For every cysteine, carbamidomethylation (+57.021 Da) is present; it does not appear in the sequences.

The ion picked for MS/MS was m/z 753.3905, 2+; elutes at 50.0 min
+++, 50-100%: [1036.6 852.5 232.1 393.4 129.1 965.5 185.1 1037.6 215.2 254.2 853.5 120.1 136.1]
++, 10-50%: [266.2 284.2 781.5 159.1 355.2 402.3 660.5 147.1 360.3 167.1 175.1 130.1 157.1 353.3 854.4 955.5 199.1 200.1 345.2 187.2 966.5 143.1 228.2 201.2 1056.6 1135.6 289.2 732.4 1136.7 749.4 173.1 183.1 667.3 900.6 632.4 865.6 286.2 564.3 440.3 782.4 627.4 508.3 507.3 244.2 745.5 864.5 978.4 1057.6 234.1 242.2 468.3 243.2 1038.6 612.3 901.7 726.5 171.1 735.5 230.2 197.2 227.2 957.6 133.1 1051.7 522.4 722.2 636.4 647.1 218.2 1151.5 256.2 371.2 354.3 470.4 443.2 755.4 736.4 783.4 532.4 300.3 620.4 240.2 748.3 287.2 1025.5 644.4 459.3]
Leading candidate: VSPSVALANCFAAAK [high, 99%]
PTMs: only the fixed ones
Precursor mass error: -2.9 ppm
Explained intensity: 35%
Backbone bonds with an ion: 13 of 14
Protein match: WSC domain-containing protein (A0A913WX31)
Order not shown by the fragments: V1-S2
Fragment annotation: 120.1 [imm(F)] | 129.1 [y(1)-H2O] | 147.1 [y(1)] | 159.1 [a(2)] | 187.2 [b(2)] | 218.2 [y(2)] | 256.2 [a(3)] | 266.2 [b(3)-H2O] | 284.2 [b(3)] | 289.2 [y(3)] | 353.3 [b(4)-H2O] | 360.3 [y(4)] | 371.2 [b(4)] | 470.4 [b(5)] | 507.3 [y(5)] | 636.4 [b(7)-H2O] | 660.5 [y(13)++] | 667.3 [y(6)] | 781.5 [y(7)] | 782.4 [y(7) isotope] | 852.5 [y(8)] | 853.5 [y(8) isotope] | 965.5 [y(9)] | 966.5 [y(9) isotope] | 1036.6 [y(10)] | 1037.6 [y(10) isotope] | 1135.6 [y(11)]

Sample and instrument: The analysed material came from Exaiptasia diaphana. Recorded for this sample: material: host tissue fraction (symbionts removed). Protein digestion was performed with trypsin. Precursors were fragmented using HCD; instrument: Orbitrap Fusion Lumos. Fragment masses are of low resolution, good to about 0.5 m/z.